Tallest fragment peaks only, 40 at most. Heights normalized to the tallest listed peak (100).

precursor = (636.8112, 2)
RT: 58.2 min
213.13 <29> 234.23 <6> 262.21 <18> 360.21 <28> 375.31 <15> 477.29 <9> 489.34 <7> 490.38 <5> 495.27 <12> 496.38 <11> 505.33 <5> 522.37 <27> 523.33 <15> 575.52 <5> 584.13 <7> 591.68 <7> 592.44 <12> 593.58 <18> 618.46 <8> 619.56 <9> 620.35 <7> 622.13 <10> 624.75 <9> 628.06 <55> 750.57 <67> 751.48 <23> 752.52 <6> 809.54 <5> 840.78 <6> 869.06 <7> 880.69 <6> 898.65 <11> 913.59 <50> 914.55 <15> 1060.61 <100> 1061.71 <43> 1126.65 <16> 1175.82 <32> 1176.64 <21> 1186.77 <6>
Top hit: PDFYDIFIDK (almost certain)
Mods: none
Intensity explained: 74%
Cleavages seen: 8 of 9
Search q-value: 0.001
Labelled peaks: b2 213.13 | y2 262.21 | b3 360.21 | y3 375.31 | a4 495.27 | y4 522.37 | b4 523.33 | y5-NH3 618.46 | prec-H2O(2+) 628.06 | y6 750.57 | b7-H2O 880.69 | y7 913.59 | y7 isotope 914.55 | y8 1060.61 | y8 isotope 1061.71 | b9 1126.65 | y9 1175.82 | y9 isotope 1176.64

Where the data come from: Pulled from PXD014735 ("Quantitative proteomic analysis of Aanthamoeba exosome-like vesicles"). The analysed material came from Acanthamoeba castellanii. Proteolytic enzyme: trypsin. Recorded with CID fragmentation (instrument: LTQ Orbitrap). MS2 resolution: low (0.5 m/z tolerance).